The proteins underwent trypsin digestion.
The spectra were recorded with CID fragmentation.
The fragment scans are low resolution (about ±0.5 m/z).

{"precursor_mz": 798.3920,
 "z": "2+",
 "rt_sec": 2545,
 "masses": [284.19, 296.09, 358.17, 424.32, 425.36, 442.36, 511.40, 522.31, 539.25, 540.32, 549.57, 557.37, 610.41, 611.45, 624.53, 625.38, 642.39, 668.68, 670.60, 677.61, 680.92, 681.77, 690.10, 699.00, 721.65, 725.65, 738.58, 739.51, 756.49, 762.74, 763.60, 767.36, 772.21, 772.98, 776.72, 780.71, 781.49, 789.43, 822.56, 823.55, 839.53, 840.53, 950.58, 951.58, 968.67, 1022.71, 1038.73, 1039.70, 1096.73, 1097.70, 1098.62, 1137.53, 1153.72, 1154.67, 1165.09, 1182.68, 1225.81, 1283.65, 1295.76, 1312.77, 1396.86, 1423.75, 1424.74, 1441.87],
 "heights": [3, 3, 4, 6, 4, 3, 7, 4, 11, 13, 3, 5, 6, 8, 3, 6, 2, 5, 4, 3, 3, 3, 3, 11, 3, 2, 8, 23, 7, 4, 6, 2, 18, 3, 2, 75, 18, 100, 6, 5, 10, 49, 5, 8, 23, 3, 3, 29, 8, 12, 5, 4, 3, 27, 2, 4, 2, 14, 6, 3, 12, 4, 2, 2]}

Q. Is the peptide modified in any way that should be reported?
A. Yes, the peptide bears a heavy SILAC label on K14.

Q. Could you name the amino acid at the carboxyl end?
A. Lysine (K).

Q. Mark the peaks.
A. y2 +EK[Label:13C(6)15N(2)] = 284.19 | y4 +NL = 511.40 | y5 +N = 625.38 | y6 +N = 739.51 | y7 +T = 840.53 | y8 +Q = 968.67 | y9 +A = 1039.70 | y10 +D = 1154.67 | y11 +E = 1283.65 | y11(2+) = 642.39 | y12 +L = 1396.86 | y12(2+) = 699.00 | b4 = 442.36 | b5 +D = 557.37 | b7 +AQ = 756.49 | b12 = 1312.77 | b13 +E = 1441.87 | y7-H2O = 822.56 | y8-H2O = 950.58 | y8-NH3 = 951.58 | y9-NH3 = 1022.71 | b4-H2O = 424.32 | b5-H2O = 539.25 | b5-NH3 = 540.32 | b6-H2O = 610.41 | b6-NH3 = 611.45 | b7-H2O = 738.58 | b8-H2O = 839.53 | b11-NH3 = 1182.68 | b12-NH3 = 1295.76 | b13-H2O = 1423.75 | p-H2O(2+) = 789.43

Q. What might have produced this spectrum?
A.
#1 QALEDAQTNNNLEK[Label:13C(6)15N(2)] (prob. 99%)

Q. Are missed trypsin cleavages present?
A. No site was missed.

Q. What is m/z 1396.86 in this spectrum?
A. What appears at m/z 1396.86 is y12, namely the last 12 residues (LEDAQTNNNLEK), charge 1+.

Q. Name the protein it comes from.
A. Chaperone protein ClpB (clpB, Q99VB5), residues 483 to 496.

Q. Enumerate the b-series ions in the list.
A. b4, b5, b7, b12 and b13.